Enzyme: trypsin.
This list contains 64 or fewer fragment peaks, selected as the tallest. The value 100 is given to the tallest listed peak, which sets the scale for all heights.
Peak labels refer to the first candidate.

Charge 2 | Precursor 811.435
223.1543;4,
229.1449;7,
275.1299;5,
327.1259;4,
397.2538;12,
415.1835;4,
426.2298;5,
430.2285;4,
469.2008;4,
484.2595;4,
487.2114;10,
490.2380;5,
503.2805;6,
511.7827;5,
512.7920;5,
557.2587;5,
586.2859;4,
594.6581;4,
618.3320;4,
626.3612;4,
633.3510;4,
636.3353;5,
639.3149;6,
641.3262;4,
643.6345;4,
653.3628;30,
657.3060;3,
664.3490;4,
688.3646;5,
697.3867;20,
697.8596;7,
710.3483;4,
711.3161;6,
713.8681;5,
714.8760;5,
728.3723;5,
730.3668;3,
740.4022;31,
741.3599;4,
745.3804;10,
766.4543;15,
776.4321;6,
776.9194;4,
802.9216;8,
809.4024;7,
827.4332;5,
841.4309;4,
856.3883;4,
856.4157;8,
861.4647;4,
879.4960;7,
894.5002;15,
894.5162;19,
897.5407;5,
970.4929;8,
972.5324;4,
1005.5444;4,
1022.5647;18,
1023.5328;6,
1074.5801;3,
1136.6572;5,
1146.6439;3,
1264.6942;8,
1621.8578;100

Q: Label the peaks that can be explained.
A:
397.25,y3 +HIK
653.36,y5 +QQ
766.45,y6 +I
894.52,y7 +Q
1022.56,y8 +Q
511.78,y8(2+)
1264.69,y10 +EL
740.40,y12(2+) +SQ
487.21,b5
856.42,b8 +LQQ
636.34,y5-NH3
1005.54,y8-NH3
503.28,y8-NH3(2+)
688.36,y11-NH3(2+)
469.20,b5-H2O
710.35,b7-H2O
711.32,b7-NH3
802.92,precursor-NH3(2+)
1621.86,precursor

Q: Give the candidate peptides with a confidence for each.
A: AASQELQQIQQHIK
Conf.: secure, 99%
Close rivals: nothing close

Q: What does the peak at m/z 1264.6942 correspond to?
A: What appears at m/z 1264.6942 is y10, namely the last 10 residues (ELQQIQQHIK), charge 1+.

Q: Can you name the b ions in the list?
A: b5 and b8.

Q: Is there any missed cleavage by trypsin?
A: Zero.

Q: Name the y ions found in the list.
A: y3, y5, y6, y7, y8, y10 and y12.